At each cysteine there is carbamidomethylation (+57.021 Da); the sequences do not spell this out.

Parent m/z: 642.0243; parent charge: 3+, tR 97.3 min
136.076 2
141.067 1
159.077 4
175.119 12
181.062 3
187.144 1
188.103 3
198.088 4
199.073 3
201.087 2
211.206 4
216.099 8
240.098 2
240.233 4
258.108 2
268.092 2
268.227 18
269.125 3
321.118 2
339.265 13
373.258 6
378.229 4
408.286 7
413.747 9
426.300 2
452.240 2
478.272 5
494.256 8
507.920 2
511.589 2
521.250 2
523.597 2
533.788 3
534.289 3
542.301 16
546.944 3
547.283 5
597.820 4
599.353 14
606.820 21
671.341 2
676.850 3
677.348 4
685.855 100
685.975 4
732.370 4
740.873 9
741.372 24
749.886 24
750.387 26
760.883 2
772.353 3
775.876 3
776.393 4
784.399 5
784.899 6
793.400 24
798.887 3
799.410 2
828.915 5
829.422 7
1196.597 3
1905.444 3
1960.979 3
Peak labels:
ion	m/z
y1+	175.119
y3+	373.258
y5+	599.353
y6++	378.229
y7++	413.747
y8++	478.272
y9++	542.301
y10++	606.820
y12++	685.855
y13++	749.886
y14++	793.400
y15++	828.915
b1+	268.227
b2+	339.265
b3+	426.300
y9-NH3++	533.788
y10-H2O++	597.820
y12-H2O++	676.850
y12-NH3++	677.348
y13-H2O++	740.873
y13-NH3++	741.372
y14-H2O++	784.399
b3-H2O+	408.286
a1+	240.233
int. AS-H2O	141.067
int. AS	159.077
int. SQ-CO	188.103
int. SQ-H2O	198.088
int. AE	201.087
int. SQ	216.099
int. EQ-H2O	240.098
int. EQ	258.108
y9-NH3++ isotope	534.289
y13++ isotope	750.387
y14-H2O++ isotope	784.899
y15++ isotope	829.422
Suggested sequence: (myr)-GASQSAEQEARPEVVR
Match confidence: 0.90
Other candidates: none
PTMs: myristoylation on the N-terminus; Precursor error: +4.4 ppm; Intensity explained: 83%; Bonds covered: 12 of 15; Residues the ladder does not order: S5-A6, P12-E13

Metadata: Apparently 1 µg total protein injected on a Q Exactive with a 12 cm column at room temperature; acetic acid may have been used in extraction. Peptides were generated by digestion with trypsin. Fragmentation technique: HCD.